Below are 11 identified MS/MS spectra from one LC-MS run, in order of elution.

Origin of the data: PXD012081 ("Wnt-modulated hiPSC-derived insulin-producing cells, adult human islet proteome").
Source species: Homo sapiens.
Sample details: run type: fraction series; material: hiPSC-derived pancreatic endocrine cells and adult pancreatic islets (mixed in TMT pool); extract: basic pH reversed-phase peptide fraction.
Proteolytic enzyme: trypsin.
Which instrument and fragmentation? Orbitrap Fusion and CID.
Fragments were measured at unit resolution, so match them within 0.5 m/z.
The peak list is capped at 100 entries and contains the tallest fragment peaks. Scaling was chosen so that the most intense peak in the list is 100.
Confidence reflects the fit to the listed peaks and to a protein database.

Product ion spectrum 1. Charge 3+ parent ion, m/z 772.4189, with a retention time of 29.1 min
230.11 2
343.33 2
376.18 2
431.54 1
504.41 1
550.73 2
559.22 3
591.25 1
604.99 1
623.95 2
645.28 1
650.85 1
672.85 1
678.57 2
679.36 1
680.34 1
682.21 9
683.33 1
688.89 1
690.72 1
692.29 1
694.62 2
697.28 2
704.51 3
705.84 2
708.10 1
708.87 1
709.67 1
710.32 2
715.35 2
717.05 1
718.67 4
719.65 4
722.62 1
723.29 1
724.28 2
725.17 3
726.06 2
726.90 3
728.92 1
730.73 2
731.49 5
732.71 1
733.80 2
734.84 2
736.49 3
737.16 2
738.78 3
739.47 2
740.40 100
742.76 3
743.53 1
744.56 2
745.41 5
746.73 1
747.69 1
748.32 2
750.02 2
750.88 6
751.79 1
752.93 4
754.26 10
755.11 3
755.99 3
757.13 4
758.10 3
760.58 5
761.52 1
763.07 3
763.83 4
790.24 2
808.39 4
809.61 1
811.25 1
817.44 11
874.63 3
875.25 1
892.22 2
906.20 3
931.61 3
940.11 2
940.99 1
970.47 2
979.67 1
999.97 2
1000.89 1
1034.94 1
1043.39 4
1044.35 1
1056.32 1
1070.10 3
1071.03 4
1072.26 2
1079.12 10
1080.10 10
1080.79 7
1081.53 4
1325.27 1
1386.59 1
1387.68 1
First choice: [TMT6plex]-SHLDEEEEQQK[TMT6plex]QK[TMT6plex]
Match probability: 90%
Alternative assignments: none close
Protein's organism: Homo sapiens
Peak assignments: y(8)(2+) (752.93), y(9)(2+) (817.44), y(11)(2+) (931.61), b(4) (682.21), y(9)-H2O(2+) (808.39), b(4) 13C (683.33)

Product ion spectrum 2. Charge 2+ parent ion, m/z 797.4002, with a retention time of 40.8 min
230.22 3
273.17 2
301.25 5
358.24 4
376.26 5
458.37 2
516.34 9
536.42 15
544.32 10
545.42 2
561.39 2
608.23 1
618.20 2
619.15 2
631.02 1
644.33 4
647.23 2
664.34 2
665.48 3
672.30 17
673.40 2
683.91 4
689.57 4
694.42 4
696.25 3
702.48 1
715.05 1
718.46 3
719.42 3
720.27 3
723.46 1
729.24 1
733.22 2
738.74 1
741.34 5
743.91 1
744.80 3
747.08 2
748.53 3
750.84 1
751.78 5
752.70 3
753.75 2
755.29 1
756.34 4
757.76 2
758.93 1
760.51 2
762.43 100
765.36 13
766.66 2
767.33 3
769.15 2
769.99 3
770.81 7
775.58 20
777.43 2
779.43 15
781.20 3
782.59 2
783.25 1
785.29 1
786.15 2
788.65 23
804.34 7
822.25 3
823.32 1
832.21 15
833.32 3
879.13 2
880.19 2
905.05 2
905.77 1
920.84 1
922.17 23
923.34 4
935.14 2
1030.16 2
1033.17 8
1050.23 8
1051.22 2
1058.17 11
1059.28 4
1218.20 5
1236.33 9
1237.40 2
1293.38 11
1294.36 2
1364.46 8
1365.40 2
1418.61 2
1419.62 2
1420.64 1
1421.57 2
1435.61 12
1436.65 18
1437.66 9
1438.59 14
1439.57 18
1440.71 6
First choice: [TMT6plex]-AGWQC[Carbamidomethyl]PEC[Carbamidomethyl]K[TMT6plex]
Match probability: 99%
Alternative assignments: none close
Peak assignments: y(1) (376.26), y(2) (536.42), y(4) (762.43), y(5) (922.17), y(6) (1050.23), y(7) (1236.33), y(8) (1293.38), b(3) (544.32), b(4) (672.30), b(5) (832.21), b(7) (1058.17), b(3) 13C (545.42), b(4) 13C (673.40), b(5) 13C (833.32), y(5) 13C (923.34), y(6) 13C (1051.22), b(7) 13C (1059.28), y(7) 13C (1237.40), y(8) 13C (1294.36)

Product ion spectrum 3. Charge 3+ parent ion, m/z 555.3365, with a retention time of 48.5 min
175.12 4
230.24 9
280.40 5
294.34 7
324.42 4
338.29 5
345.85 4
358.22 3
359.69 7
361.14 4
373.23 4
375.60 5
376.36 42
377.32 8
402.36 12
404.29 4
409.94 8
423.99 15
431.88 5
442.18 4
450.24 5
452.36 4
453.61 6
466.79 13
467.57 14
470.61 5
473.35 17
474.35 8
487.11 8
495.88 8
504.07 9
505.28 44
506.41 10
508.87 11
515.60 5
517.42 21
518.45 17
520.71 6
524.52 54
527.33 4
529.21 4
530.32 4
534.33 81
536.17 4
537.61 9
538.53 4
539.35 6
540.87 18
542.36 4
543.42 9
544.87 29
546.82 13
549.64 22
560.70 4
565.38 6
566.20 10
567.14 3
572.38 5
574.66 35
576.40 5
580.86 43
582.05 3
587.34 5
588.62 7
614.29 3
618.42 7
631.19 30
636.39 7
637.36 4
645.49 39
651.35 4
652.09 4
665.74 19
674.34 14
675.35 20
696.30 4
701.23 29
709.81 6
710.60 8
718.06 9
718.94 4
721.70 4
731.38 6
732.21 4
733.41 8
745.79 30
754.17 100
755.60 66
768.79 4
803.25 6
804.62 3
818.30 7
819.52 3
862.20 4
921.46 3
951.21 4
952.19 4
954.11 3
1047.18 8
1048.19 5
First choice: [TMT6plex]-K[TMT6plex]MQSTLISAAR
Match probability: 99%
Alternative assignments: none close
Protein's organism: Homo sapiens
Peak assignments: y(1) (175.12), y(4) (404.29), y(5) (517.42), y(7) (731.38), y(8)(2+) (409.94), y(10)(2+) (539.35), b(1) (587.34), b(3)(2+) (423.99), b(4)(2+) (467.57), b(6)(2+) (574.66), b(7)(2+) (631.19), b(8)(2+) (674.34), b(10)(2+) (745.79), b(5)-H2O(2+) (508.87), p-H2O(3+) (549.64), y(7) 13C (732.21)

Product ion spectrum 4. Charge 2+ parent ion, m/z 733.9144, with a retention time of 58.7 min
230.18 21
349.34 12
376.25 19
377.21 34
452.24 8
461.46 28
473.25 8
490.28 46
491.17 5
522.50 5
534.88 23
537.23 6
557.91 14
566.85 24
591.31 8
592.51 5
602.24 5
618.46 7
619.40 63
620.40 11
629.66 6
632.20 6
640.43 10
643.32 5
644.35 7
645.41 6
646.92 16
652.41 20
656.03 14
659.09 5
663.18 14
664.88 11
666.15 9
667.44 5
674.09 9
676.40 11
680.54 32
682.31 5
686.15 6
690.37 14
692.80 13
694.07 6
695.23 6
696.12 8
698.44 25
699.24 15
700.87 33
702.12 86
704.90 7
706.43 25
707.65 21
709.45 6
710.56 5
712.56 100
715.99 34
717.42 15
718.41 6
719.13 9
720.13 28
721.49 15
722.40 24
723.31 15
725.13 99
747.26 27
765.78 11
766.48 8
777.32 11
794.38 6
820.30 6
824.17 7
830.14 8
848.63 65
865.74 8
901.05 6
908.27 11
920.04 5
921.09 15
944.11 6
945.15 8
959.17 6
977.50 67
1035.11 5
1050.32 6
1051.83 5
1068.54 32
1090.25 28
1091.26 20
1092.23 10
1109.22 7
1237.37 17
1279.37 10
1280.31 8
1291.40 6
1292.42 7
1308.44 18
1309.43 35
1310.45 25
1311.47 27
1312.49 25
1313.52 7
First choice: [TMT6plex]-FLETGAENK[TMT6plex]
Match probability: 99%
Alternative assignments: none close
Protein's organism: Homo sapiens
Peak assignments: y(1) (376.25), y(4) (690.37), y(5) (747.26), y(6) (848.63), y(7) (977.50), b(1) (377.21), b(5) (777.32), a(1) (349.34), a(3) (591.31), y(2) or b(2) (490.28), y(3) or b(3) (619.40), p-H2O(2+) (725.13)

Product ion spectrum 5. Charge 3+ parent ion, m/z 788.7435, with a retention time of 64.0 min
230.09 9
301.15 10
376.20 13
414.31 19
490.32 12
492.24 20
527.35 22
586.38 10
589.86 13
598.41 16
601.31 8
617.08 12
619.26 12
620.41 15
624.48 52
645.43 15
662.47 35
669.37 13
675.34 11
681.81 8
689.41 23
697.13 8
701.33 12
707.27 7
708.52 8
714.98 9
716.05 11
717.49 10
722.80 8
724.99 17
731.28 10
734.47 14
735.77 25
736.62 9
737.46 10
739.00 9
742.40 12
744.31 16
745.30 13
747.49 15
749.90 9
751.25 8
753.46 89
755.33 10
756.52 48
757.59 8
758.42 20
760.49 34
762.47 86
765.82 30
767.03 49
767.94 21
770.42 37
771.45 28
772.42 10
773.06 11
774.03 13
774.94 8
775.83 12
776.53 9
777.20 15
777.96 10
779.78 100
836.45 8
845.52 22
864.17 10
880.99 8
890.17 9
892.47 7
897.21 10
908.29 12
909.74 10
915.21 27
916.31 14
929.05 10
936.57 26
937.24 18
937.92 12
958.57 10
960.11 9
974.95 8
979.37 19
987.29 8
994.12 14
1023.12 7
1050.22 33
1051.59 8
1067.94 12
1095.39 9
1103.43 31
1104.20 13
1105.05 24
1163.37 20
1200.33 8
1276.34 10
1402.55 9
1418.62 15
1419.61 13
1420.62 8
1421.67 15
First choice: [TMT6plex]-FDLSGSRGEAQAAGPSGVSVSR
Match probability: 99%
Alternative assignments: none close
Protein's organism: Homo sapiens
Peak assignments: y(9) (845.52), y(20)(2+) (937.24), b(2) (492.24), b(6) (836.45), b(9)(2+) (589.86), b(11)(2+) (689.41), b(12)(2+) (724.99), b(13)(2+) (760.49), b(17)(2+) (909.74), y(8)-H2O (770.42)

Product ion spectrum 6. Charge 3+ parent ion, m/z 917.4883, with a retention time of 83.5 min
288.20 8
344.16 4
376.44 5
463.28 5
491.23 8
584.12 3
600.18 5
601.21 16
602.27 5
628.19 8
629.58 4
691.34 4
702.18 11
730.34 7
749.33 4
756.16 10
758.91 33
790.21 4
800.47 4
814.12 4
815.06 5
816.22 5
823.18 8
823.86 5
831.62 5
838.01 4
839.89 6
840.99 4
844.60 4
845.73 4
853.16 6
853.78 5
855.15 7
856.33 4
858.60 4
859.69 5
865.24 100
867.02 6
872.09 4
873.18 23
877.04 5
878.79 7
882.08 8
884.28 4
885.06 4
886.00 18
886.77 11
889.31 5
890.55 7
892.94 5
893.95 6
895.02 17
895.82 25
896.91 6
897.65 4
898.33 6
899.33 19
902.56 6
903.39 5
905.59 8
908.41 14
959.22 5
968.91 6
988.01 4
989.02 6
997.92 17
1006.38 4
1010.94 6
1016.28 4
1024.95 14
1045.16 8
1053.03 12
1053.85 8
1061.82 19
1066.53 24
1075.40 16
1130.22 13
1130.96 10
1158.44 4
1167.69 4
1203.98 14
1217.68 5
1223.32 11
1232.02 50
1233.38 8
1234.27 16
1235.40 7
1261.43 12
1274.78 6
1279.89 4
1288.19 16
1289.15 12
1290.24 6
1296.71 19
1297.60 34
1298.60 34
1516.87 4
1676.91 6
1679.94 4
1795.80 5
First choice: [TMT6plex]-NFHQYSVEGGK[TMT6plex]ETLTPSELR
Match probability: 99%
Alternative assignments: none close
Protein's organism: Homo sapiens
Peak assignments: y(2) (288.20), y(5) (601.21), y(11)(2+) (730.34), y(12) (1516.87), y(12)(2+) (758.91), y(14)(2+) (873.18), y(16)(2+) (997.92), y(17)(2+) (1061.82), y(18)(2+) (1130.96), y(19)(2+) (1203.98), b(1) (344.16), b(2) (491.23), b(4) (756.16), b(6) (1006.38), b(14)(2+) (1024.95), b(15)(2+) (1075.40), b(17)(2+) (1167.69), b(18)(2+) (1232.02), y(17)-H2O(2+) (1053.03), b(15)-H2O(2+) (1066.53), b(18)-H2O(2+) (1223.32), a(2) (463.28), y(10)(2+) or y(6) (702.18), y(5) 13C (602.27)

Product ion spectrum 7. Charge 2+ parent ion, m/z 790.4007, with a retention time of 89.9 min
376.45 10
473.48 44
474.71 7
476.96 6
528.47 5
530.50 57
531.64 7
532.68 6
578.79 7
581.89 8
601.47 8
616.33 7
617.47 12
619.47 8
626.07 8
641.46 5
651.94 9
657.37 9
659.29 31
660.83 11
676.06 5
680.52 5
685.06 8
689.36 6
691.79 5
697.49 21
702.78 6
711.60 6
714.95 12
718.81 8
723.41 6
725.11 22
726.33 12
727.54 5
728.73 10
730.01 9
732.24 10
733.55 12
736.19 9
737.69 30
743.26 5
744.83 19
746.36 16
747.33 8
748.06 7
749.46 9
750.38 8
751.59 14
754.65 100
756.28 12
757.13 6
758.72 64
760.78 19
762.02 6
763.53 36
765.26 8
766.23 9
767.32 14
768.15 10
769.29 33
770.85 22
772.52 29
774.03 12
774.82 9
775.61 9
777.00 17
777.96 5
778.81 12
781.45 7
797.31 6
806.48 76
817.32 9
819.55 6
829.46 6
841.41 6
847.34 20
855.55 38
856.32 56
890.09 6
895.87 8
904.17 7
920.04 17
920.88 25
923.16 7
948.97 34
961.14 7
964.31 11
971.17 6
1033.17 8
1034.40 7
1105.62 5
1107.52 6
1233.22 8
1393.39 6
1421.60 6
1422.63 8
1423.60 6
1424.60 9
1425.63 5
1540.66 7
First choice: [TMT6plex]-GLQEC[Carbamidomethyl]FPAIC[Carbamidomethyl]R
Match probability: 90%
Alternative assignments: none close
Protein's organism: Homo sapiens
Peak assignments: y(5) (616.33), y(6) (763.53), b(3) (528.47), b(4) (657.37), b(5) (817.32), b(6) (964.31), y(6)-NH3 (746.36), y(9)-H2O(2+) (581.89), p-H2O(2+) (781.45), y(6)-NH3 13C (747.33)

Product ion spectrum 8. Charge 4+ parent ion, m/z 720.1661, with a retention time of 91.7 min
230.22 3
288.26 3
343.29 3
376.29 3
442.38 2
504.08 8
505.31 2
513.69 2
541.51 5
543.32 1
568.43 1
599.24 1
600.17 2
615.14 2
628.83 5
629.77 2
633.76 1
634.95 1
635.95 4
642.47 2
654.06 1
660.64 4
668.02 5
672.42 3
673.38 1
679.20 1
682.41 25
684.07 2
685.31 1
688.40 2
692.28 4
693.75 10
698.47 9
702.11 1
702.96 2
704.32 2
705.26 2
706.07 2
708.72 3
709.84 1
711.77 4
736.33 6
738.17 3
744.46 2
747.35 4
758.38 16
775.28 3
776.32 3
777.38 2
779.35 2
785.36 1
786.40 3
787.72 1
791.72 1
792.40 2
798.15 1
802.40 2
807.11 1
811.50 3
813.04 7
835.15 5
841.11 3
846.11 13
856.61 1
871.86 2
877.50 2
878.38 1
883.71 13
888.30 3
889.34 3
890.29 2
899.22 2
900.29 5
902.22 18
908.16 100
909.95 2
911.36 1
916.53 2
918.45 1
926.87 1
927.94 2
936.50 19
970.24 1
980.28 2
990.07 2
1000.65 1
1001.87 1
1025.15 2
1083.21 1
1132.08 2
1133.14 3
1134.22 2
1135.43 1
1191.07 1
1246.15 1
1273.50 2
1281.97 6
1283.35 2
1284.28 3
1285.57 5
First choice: [TMT6plex]-LVTENLK[TMT6plex]EEPMESGK[TMT6plex]EK[TMT6plex]
Match probability: 99%
Alternative assignments: none close
Protein's organism: Homo sapiens
Peak assignments: y(1) (376.29), y(5)(2+) (504.08), y(8)(2+) (682.41), y(10)(2+) (811.50), y(12)(3+) (698.47), y(16)(3+) (846.11), b(1) (343.29), b(2) (442.38), b(4) (672.42), b(5) (786.40), b(8)(2+) (693.75), b(12)(2+) (936.50), b(9)(2+) or a(5) (758.38), b(4) 13C (673.38)

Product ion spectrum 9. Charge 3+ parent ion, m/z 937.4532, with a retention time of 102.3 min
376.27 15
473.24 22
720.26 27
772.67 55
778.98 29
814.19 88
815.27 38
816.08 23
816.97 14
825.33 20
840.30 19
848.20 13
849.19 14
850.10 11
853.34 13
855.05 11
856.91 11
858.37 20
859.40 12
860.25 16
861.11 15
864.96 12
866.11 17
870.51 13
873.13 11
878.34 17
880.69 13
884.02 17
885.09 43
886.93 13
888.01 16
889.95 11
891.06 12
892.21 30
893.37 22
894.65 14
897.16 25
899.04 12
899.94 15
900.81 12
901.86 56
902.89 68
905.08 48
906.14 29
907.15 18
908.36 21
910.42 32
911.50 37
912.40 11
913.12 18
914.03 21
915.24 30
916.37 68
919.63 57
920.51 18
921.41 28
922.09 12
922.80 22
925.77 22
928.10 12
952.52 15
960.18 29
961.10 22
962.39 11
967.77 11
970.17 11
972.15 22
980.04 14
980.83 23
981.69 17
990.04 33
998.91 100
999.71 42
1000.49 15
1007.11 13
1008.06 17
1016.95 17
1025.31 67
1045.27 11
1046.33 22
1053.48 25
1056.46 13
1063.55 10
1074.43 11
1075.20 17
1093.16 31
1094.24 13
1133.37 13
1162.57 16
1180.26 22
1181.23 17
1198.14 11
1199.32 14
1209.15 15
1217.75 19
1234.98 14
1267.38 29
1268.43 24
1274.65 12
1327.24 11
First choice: [TMT6plex]-TQTEYQLSSPDQQNFPDLEGQR
Match probability: 90%
Alternative assignments: none close
Protein's organism: Homo sapiens
Peak assignments: y(7) (814.19), y(9) (1075.20), y(13)(2+) (772.67), y(17)(2+) (980.04), b(7) (1093.16), b(8) (1180.26), b(9) (1267.38), b(15)(2+) (998.91), b(15)-H2O(2+) (990.04), y(16)(2+) or b(14)-H2O(2+) (916.37), y(7) 13C (815.27), b(7) 13C (1094.24), b(8) 13C (1181.23), b(9) 13C (1268.43)

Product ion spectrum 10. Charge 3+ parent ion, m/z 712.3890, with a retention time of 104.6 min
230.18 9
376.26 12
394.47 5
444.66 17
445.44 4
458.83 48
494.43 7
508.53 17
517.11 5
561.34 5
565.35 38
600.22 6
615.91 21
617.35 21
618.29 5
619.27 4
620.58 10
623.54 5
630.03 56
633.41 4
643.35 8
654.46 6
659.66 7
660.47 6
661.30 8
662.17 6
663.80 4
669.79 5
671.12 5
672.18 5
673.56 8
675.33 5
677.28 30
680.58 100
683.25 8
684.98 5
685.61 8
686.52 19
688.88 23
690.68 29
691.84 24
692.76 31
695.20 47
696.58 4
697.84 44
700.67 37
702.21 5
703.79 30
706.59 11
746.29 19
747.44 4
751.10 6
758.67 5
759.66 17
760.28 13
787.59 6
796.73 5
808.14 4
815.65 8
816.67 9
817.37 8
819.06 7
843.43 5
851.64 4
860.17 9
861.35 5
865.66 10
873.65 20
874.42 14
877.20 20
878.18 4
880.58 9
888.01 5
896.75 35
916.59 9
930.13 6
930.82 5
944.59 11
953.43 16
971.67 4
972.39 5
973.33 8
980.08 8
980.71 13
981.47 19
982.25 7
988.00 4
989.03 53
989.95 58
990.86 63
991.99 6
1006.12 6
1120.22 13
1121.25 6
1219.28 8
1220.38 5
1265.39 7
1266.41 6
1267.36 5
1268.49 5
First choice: [TMT6plex]-LK[TMT6plex]SEVNEMENNLTR
Match probability: 99%
Alternative assignments: none close
Protein's organism: Homo sapiens
Peak assignments: y(5) (617.35), y(6) (746.29), y(7) (877.20), y(13)(2+) (896.75), b(2) (700.67), b(3) (787.59), b(4) (916.59), b(4)(2+) (458.83), b(5)(2+) (508.53), b(6)(2+) (565.35), b(7)(2+) (630.03), b(8)(2+) (695.20), b(9)(2+) (760.28), b(13)(2+) (981.47), b(8)-H2O(2+) (686.52), p-H2O(3+) (706.59), y(5) 13C (618.29), y(6) 13C (747.44), y(7) 13C (878.18)

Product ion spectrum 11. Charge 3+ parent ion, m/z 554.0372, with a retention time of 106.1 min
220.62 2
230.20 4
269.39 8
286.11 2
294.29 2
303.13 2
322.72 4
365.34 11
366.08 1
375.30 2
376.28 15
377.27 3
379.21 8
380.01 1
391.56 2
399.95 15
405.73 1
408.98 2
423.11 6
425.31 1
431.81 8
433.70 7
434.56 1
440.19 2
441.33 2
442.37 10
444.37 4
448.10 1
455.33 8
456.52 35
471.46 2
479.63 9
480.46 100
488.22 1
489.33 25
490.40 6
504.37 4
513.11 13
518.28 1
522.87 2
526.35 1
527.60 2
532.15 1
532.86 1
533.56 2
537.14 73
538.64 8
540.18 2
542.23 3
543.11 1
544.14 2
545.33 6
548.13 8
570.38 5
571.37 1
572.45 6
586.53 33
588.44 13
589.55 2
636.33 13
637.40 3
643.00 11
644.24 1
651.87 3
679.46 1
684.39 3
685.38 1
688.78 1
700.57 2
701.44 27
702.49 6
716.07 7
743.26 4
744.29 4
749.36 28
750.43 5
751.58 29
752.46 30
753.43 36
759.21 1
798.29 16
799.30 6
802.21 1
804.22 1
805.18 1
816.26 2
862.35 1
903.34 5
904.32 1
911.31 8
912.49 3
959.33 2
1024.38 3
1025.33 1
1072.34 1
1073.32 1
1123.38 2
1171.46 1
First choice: [TMT6plex]-K[TMT6plex]GISDLVLK[TMT6plex]
Match probability: 99%
Alternative assignments: none close
Protein's organism: Homo sapiens
Peak assignments: y(1) (376.28), y(2) (489.33), y(3) (588.44), y(4) (701.44), y(5)(2+) (408.98), b(2)(2+) (322.72), b(3)(2+) (379.21), b(5)(2+) (480.46), b(7)(2+) (586.53), b(8)(2+) (643.00), y(3)-H2O (570.38), y(5)-H2O(2+) (399.95), b(6)(2+) or y(8)(2+) (537.14), p-H2O(3+) (548.13), y(1) 13C (377.27), y(2) 13C (490.40), y(3)-H2O 13C (571.37), y(3) 13C (589.55), y(4) 13C (702.49)